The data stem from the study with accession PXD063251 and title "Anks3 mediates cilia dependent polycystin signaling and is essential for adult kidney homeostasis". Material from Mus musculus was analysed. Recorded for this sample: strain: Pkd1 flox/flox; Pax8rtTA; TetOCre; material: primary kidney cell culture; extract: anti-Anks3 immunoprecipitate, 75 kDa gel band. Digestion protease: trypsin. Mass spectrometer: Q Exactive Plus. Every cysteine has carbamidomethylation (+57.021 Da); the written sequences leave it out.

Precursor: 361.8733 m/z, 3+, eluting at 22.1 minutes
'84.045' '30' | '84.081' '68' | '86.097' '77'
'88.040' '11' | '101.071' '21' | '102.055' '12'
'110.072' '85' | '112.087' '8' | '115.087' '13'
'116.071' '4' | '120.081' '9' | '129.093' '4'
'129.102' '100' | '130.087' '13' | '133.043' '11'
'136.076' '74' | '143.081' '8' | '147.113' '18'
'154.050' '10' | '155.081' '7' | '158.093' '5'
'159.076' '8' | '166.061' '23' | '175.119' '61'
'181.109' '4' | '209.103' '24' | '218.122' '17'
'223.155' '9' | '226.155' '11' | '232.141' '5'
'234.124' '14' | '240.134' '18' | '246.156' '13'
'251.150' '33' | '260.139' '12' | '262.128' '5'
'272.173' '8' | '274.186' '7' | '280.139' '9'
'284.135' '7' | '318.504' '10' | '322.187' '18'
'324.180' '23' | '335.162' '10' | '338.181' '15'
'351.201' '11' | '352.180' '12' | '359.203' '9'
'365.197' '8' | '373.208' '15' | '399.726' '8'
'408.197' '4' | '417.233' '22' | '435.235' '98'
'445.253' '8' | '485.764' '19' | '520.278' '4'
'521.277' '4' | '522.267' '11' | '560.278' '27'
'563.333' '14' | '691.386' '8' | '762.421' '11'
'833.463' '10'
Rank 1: IHAAQKPYR [0.99]
PTMs: none; Mass error: -0.4 ppm; Explained intensity: 65%; Bonds covered: 8 of 8; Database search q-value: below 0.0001; From protein: Zinc finger protein 668 (Znf668, Q8K2R5); Position in protein: 245-253; Neutral mass: 1082.598 Da
Labelled peaks: 84.045: immonium Q-NH3, 84.081: immonium K-NH3, 86.097: immonium L/I, 101.071: immonium Q, 110.072: immonium H, 112.087: immonium R-NH3, 115.087: int(AA-CO), 136.076: immonium Y, 143.081: int(AA), 158.093: y1-NH3, 175.119: y1, 181.109: int(HA-CO), 209.103: int(HA), 218.122: y3++, 223.155: a2, 226.155: int(KP), 251.150: b2, 280.139: int(HAA), 322.187: b3, 324.180: y8+++, 338.181: y2, 373.208: y6-NH3++, 408.197: int(HAAQ), 417.233: y7++, 435.235: y3, 485.764: y8++, 521.277: b5, 563.333: y4, 691.386: y5, 762.421: y6, 833.463: y7